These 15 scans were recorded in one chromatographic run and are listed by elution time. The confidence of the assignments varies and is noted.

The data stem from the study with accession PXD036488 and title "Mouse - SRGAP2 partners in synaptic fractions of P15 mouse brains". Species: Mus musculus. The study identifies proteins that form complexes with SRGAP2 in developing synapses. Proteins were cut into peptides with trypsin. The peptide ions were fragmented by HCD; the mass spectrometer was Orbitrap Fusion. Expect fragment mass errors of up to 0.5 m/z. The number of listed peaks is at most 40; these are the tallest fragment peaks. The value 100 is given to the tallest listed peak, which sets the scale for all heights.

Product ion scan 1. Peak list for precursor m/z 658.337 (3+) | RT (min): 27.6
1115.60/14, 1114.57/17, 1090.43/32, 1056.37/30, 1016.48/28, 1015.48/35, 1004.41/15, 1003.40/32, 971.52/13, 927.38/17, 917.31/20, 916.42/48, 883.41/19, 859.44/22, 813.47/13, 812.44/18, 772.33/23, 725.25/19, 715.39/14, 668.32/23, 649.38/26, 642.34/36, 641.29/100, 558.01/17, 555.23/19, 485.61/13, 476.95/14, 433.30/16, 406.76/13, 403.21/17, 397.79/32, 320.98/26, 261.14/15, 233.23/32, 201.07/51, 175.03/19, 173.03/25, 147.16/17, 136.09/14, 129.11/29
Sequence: QRAAGALGSASSGSMPNLAAR (confidence 99%)
Calculated mass: 1971.9909 Da | Intensity explained: 56% | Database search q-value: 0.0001 | Protein: FERM domain-containing protein 4A (Frmd4a, Q8BIE6) | Species: Mus musculus | Neutral mass: 1971.989 Da
Peak identities: 175.03 -> y1, 406.76 -> b9++, 433.30 -> b10-H2O++, 485.61 -> b11++, 555.23 -> b6, 558.01 -> b13++, 641.29 -> y6, 642.34 -> y6 M+1, 668.32 -> b7, 715.39 -> b16++, 725.25 -> b8, 772.33 -> y7, 812.44 -> b9, 859.44 -> y8, 883.41 -> b10, 916.42 -> y9, 917.31 -> y9 M+1, 1003.40 -> y10, 1004.41 -> y10 M+1, 1090.43 -> y11, 1114.57 -> b13, 1115.60 -> b13 M+1

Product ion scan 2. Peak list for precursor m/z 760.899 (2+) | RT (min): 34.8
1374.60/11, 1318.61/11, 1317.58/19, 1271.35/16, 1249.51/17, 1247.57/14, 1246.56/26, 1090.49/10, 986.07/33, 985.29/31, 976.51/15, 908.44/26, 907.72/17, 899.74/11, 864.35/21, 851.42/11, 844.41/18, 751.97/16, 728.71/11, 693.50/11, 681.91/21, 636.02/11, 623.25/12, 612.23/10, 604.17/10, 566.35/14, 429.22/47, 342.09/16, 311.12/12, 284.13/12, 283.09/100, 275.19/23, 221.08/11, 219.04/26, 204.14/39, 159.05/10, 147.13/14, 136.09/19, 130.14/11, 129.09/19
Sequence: SALSSSLRDLSEAGK (confidence 90%)
Calculated mass: 1519.7842 Da | Intensity explained: 40% | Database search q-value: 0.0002 | Protein: IQ motif and SEC7 domain-containing protein 1 (Iqsec1, Q8R0S2) | Species: Mus musculus | Neutral mass: 1519.783 Da
Peak identities: 129.09 -> y1-H2O, 147.13 -> y1, 159.05 -> b2, 204.14 -> y2, 275.19 -> y3, 342.09 -> b4-NH3, 429.22 -> y8-H2O++ or b5-NH3, 604.17 -> y6, 681.91 -> y13++, 751.97 -> precursor-H2O++, 1246.56 -> b12, 1247.57 -> b12 M+1, 1249.51 -> y12, 1317.58 -> b13, 1318.61 -> b13 M+1, 1374.60 -> b14

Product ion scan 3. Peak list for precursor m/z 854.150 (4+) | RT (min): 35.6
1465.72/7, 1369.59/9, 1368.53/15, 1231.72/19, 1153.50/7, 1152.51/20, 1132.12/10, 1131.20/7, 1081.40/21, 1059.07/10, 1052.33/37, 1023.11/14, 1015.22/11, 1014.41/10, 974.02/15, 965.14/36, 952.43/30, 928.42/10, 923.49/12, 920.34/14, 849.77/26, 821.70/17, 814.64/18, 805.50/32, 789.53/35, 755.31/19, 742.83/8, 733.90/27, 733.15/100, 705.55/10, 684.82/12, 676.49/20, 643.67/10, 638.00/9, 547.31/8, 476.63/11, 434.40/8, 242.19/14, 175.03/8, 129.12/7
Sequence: ASTPYNHHGSRDSGPPPSTVSEAEFEEIMKR (confidence 99%)
Calculated mass: 3412.5742 Da | Intensity explained: 43% | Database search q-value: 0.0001 | Protein: Cleavage and polyadenylation specificity factor subunit 7 (Cpsf7, Q8BTV2) | Species: Mus musculus | Neutral mass: 3412.571 Da
Peak identities: 175.03 -> y1, 434.40 -> y3, 476.63 -> y7++, 547.31 -> y4, 676.49 -> y5, 684.82 -> y11++, 805.50 -> y6, 849.77 -> precursor-H2O++++, 923.49 -> b18++, 952.43 -> y7, 974.02 -> b19++ or y17++, 1052.33 -> b10, 1081.40 -> y8, 1131.20 -> b22++, 1152.51 -> y9, 1153.50 -> y9 M+1, 1231.72 -> b24++, 1368.53 -> y11

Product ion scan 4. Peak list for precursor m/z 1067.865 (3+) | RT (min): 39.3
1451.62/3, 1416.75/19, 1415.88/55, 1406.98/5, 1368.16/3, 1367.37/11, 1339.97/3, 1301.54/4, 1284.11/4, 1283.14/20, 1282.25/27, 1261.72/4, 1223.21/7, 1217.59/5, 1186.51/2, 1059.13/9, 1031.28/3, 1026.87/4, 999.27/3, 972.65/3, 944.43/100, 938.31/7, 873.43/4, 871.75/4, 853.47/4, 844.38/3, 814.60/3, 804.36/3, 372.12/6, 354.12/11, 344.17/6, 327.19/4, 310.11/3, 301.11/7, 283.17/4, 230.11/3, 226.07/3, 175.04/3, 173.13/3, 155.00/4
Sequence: ATAGAPPDSSLVTYELHSRPEQDKFSQAAK (confidence 60%); alternatively something else (confidence 40%)
Neutral mass: 3200.573 Da
Peak identities: 155.00 -> b2-H2O, 173.13 -> b2, 226.07 -> b3-H2O, 283.17 -> b4-H2O, 301.11 -> b4, 344.17 -> a5, 354.12 -> b5-H2O, 372.12 -> b5, 871.75 -> y15++, 944.43 -> y25+++, 1059.13 -> y18-H2O++, 1217.59 -> y21++, 1367.37 -> y24++, 1415.88 -> y25++, 1451.62 -> y26++

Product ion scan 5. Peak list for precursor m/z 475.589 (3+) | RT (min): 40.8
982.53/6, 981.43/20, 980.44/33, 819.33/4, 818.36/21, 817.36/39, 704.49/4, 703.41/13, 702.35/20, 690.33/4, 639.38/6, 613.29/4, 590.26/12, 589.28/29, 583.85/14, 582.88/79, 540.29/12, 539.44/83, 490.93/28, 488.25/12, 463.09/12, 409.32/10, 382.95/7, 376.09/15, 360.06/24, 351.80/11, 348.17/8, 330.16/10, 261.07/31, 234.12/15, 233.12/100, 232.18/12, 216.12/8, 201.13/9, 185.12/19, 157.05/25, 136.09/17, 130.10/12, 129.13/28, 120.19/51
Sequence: FLSPYDLTQKGR (confidence 99%)
Calculated mass: 1423.7460 Da | Intensity explained: 75% | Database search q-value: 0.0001 | Protein: Large ribosomal subunit protein uL16m (Mrpl16, Q99N93) | Species: Mus musculus | Neutral mass: 1423.745 Da
Peak identities: 120.19 -> Imm-F, 136.09 -> Imm-Y, 157.05 -> y1-H2O, 232.18 -> y2, 233.12 -> a2, 261.07 -> b2, 330.16 -> b3-H2O, 348.17 -> b3, 351.80 -> y6++, 360.06 -> y3 or y9+++, 409.32 -> y7++, 488.25 -> y4, 490.93 -> y8++, 539.44 -> y9++, 582.88 -> y10++, 589.28 -> y5, 639.38 -> y11++, 702.35 -> y6, 817.36 -> y7, 980.44 -> y8, 981.43 -> y8 M+1

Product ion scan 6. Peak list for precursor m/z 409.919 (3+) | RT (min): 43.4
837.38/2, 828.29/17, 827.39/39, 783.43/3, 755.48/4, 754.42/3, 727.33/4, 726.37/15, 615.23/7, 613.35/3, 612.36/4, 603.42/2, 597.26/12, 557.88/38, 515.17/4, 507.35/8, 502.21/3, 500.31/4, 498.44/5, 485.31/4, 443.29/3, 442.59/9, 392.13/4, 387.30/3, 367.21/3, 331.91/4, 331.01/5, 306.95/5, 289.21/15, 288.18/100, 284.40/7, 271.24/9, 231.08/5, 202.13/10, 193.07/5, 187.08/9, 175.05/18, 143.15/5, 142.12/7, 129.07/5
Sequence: ITELRVIDLR (confidence 98%)
Calculated mass: 1226.7347 Da | Intensity explained: 54% | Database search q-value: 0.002 | Protein: SAFB-like transcription modulator (Sltm, Q8CH25) | Species: Mus musculus | Neutral mass: 1226.735 Da
Peak identities: 175.05 -> y1, 187.08 -> a2, 202.13 -> y3++, 271.24 -> y2-NH3, 288.18 -> y2, 442.59 -> y7++, 507.35 -> y8++, 557.88 -> y9++, 597.26 -> y5-H2O, 615.23 -> y5, 754.42 -> y6-NH3

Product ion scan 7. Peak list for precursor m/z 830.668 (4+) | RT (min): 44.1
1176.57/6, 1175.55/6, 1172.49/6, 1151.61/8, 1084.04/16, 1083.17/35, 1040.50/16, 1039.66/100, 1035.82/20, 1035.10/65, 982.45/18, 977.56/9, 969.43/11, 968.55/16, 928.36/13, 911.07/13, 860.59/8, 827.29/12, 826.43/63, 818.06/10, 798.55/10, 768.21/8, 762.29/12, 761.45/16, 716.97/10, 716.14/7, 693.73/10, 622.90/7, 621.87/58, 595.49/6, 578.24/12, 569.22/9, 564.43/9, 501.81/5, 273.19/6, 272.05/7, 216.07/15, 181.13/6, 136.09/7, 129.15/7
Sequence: RMAMGVSALTHSPSSSSISSVSSVASSVGGRPSR (confidence 60%); alternatively something else (confidence 40%)
Neutral mass: 3318.643 Da
Peak identities: 129.15 -> a1, 578.24 -> b11++, 621.87 -> b12++, 693.73 -> y22+++, 768.21 -> y24+++, 798.55 -> y8-NH3, 826.43 -> precursor-H2O++++, 860.59 -> y18++, 1039.66 -> y22++, 1083.17 -> y23++, 1151.61 -> y24++

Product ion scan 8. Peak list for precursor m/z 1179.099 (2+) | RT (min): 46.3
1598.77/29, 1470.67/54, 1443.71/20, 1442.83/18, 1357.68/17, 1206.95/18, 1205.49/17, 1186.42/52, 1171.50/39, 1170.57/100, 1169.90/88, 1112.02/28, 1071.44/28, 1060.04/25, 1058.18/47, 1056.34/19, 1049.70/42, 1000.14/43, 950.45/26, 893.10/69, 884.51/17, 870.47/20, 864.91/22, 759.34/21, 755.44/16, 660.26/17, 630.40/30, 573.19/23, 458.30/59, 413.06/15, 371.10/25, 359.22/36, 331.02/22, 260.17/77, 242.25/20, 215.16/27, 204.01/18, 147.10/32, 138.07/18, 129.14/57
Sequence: EISQDSLAARDGNIQEGDVVLK (confidence 99%)
Calculated mass: 2356.1870 Da | Intensity explained: 73% | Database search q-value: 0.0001 | Protein: Tight junction protein 1 (Tjp1, P39447) | Species: Mus musculus | Neutral mass: 2356.183 Da
Peak identities: 129.14 -> y1-H2O, 147.10 -> y1, 215.16 -> a2, 242.25 -> y2-H2O, 260.17 -> y2, 359.22 -> y3, 458.30 -> y4, 573.19 -> b5, 630.40 -> y6, 660.26 -> b6, 755.44 -> b7-H2O, 759.34 -> y7, 864.91 -> b16++, 870.47 -> y8-NH3, 893.10 -> y17++ or b17++, 950.45 -> y18++ or b18++, 1000.14 -> b19++, 1049.70 -> b20++, 1058.18 -> y20++, 1071.44 -> b10, 1169.90 -> precursor-H2O++, 1186.42 -> b11, 1357.68 -> b13, 1442.83 -> y13, 1443.71 -> y13 M+1, 1470.67 -> b14, 1598.77 -> b15

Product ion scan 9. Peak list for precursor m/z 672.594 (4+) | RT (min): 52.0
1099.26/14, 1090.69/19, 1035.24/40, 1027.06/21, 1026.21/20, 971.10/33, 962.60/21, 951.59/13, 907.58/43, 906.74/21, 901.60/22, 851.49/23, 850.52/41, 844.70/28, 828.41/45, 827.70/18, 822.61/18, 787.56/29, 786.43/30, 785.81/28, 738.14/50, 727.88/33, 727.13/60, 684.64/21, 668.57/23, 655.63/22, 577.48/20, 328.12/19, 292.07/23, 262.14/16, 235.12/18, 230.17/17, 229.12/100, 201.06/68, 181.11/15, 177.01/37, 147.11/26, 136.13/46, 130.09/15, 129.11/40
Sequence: VEVYQQQIEMEKLNHQGELMLK (confidence 90%)
Calculated mass: 2686.3459 Da | Intensity explained: 40% | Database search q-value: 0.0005 | Protein: Microtubule-actin cross-linking factor 1, isoforms 6/7 (Macf1, Q69ZZ9) | Species: Mus musculus | Neutral mass: 2686.347 Da
Peak identities: 129.11 -> y1-H2O, 136.13 -> Imm-Y, 147.11 -> y1, 201.06 -> a2, 229.12 -> b2, 328.12 -> b3, 785.81 -> y13++, 850.52 -> y14++, 971.10 -> y16++, 1026.21 -> y17-H2O++, 1035.24 -> y17++, 1099.26 -> y18++

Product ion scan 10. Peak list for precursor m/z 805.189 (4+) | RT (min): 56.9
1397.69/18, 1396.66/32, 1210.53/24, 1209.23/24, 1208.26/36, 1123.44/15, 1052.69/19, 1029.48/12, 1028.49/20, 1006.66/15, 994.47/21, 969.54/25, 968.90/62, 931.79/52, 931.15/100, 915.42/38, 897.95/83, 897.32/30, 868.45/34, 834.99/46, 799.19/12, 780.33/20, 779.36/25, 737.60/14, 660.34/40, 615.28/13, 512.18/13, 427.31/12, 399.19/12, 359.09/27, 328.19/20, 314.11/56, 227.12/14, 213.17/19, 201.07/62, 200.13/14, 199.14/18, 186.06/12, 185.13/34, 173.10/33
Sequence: SLILTSTSPTLPRPHSPLPGHLGSSPLDSPR (confidence 90%)
Calculated mass: 3216.7255 Da | Intensity explained: 56% | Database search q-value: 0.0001 | Protein: Microtubule-associated serine/threonine-protein kinase 1 (Mast1, Q9R1L5) | Species: Mus musculus | Neutral mass: 3216.727 Da
Peak identities: 173.10 -> a2, 201.07 -> b2, 314.11 -> b3, 359.09 -> y3, 427.31 -> b4, 615.28 -> b6, 660.34 -> y13++, 834.99 -> y24+++, 868.45 -> y25+++ or y17-H2O++, 915.42 -> y9, 931.15 -> y27+++, 968.90 -> y28+++, 1006.66 -> y29+++, 1028.49 -> y10, 1029.48 -> y10 M+1, 1052.69 -> y20++, 1208.26 -> y23++, 1396.66 -> y27++

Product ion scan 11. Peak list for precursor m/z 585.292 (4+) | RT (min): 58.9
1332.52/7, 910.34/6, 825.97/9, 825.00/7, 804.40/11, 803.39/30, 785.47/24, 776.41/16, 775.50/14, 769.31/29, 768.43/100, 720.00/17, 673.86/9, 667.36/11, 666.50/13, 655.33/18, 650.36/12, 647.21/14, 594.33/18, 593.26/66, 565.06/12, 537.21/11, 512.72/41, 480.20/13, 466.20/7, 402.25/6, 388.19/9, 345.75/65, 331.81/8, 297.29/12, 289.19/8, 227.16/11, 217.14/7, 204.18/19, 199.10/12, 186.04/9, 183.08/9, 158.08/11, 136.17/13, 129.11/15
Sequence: PRPELPLPEGWEEARDFDGK (confidence 90%)
Calculated mass: 2337.1390 Da | Intensity explained: 68% | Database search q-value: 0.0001 | Protein: Protein KIBRA (Wwc1, Q5SXA9) | Species: Mus musculus | Neutral mass: 2337.139 Da
Peak identities: 129.11 -> y1-H2O, 186.04 -> y2-H2O, 204.18 -> y2, 297.29 -> b5++, 345.75 -> b6++, 402.25 -> b7++, 466.20 -> y4, 480.20 -> b4, 512.72 -> y13+++, 593.26 -> b5, 594.33 -> b5 M+1, 655.33 -> y11++, 720.00 -> y12++, 768.43 -> y13++, 775.50 -> a7, 785.47 -> b7-H2O, 803.39 -> b7, 804.40 -> b7 M+1, 825.00 -> y14++

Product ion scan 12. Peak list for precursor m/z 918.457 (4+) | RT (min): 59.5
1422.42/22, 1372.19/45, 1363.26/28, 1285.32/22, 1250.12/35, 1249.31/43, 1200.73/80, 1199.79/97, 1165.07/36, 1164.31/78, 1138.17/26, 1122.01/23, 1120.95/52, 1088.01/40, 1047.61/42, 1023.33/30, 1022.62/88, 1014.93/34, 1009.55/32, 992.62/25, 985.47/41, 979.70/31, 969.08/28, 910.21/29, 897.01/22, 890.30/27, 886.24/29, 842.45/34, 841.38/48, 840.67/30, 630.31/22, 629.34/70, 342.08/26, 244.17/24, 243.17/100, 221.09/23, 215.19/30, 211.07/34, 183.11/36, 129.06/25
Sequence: LEVSSLAQTSSAVASSTDGSIHTESVDGIPDPQRTK (confidence 90%)
Calculated mass: 3669.7970 Da | Intensity explained: 45% | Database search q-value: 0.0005 | Protein: Transmembrane and coiled-coil domains protein 1 (Tmcc1, Q69ZZ6) | Species: Mus musculus | Neutral mass: 3669.799 Da
Peak identities: 129.06 -> y1-H2O, 215.19 -> a2, 243.17 -> b2, 342.08 -> b3, 629.34 -> y5 or b6, 840.67 -> y15++, 841.38 -> y7, 886.24 -> y26+++, 969.08 -> y18++, 1014.93 -> y30+++, 1120.95 -> y21++, 1164.31 -> y22++, 1199.79 -> y23++, 1249.31 -> y24++, 1422.42 -> y28++

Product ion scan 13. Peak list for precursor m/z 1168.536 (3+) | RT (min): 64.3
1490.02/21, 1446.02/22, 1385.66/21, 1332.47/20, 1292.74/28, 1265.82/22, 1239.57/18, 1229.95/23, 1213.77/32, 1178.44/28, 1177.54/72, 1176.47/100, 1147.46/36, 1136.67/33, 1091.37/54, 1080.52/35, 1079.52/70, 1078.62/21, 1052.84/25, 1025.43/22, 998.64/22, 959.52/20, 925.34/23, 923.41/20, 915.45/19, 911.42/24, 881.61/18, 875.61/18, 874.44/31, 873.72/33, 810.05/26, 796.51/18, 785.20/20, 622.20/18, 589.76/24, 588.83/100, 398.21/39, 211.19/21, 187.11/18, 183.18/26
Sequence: [Gln->pyro-Glu]-QLPQGDYVKKPGDGDSFYSDFPPGGSTNSASSSK (confidence 60%); alternatively something else (confidence 40%)
Neutral mass: 3502.586 Da
Peak identities: 588.83 -> y13++, 622.20 -> b6, 785.20 -> b7, 874.44 -> y26+++, 925.34 -> y10, 1079.52 -> y12, 1080.52 -> y12 M+1, 1091.37 -> b20++, 1176.47 -> y13, 1177.54 -> y13 M+1, 1490.02 -> y29-H2O++

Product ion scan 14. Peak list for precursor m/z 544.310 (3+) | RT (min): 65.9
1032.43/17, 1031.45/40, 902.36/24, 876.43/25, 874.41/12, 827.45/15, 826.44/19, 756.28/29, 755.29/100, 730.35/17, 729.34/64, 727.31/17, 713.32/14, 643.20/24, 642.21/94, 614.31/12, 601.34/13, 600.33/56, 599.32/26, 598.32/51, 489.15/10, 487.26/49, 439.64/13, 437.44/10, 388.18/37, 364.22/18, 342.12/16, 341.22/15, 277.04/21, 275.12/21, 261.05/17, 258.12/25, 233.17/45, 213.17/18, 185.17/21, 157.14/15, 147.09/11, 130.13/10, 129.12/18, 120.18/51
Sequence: ALRDGELFEIVIQK (confidence 99%)
Calculated mass: 1629.9090 Da | Intensity explained: 70% | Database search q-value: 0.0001 | Protein: Neuralized-like protein 4 (Neurl4, Q5NCX5) | Species: Mus musculus | Neutral mass: 1629.908 Da
Peak identities: 120.18 -> Imm-F, 129.12 -> y1-H2O or y2-H2O++, 147.09 -> y1, 157.14 -> a2, 185.17 -> b2, 258.12 -> y2-NH3, 275.12 -> y2, 341.22 -> b3, 388.18 -> y3, 487.26 -> y4, 600.33 -> y5, 601.34 -> y5 M+1, 614.31 -> a6, 642.21 -> b6, 643.20 -> b6 M+1, 729.34 -> y6, 730.35 -> y6 M+1, 755.29 -> b7, 756.28 -> b7 M+1, 876.43 -> y7, 902.36 -> b8, 1031.45 -> b9, 1032.43 -> b9 M+1

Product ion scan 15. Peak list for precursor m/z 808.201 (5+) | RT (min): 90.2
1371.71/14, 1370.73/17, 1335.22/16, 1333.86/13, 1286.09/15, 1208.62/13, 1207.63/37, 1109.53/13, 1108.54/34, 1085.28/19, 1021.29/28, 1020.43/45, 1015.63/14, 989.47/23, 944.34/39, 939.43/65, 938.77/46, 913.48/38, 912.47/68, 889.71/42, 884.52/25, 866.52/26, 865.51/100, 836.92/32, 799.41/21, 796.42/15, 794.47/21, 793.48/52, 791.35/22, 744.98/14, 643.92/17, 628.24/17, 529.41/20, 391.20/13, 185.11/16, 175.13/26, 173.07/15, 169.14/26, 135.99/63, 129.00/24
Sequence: SLLDRLTIPVVYPDGTEQYFGSPSDMASTAEHIRDR (confidence 90%)
Calculated mass: 4035.9636 Da | Intensity explained: 67% | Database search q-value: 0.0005 | Protein: SEC14 domain and spectrin repeat-containing protein 1 (Sestd1, Q80UK0) | Species: Mus musculus | Neutral mass: 4035.969 Da
Peak identities: 135.99 -> Imm-Y, 173.07 -> a2, 175.13 -> y1, 643.92 -> y11++, 744.98 -> y13++, 793.48 -> y14++, 799.41 -> b7, 836.92 -> y15++, 865.51 -> y16++, 884.52 -> a8, 889.71 -> y24+++, 912.47 -> b8, 913.48 -> b8 M+1, 938.77 -> y17++, 944.34 -> y25+++, 1020.43 -> y18++, 1108.54 -> b10, 1109.53 -> b10 M+1, 1207.63 -> b11, 1208.62 -> b11 M+1, 1333.86 -> y24++, 1370.73 -> b12, 1371.71 -> b12 M+1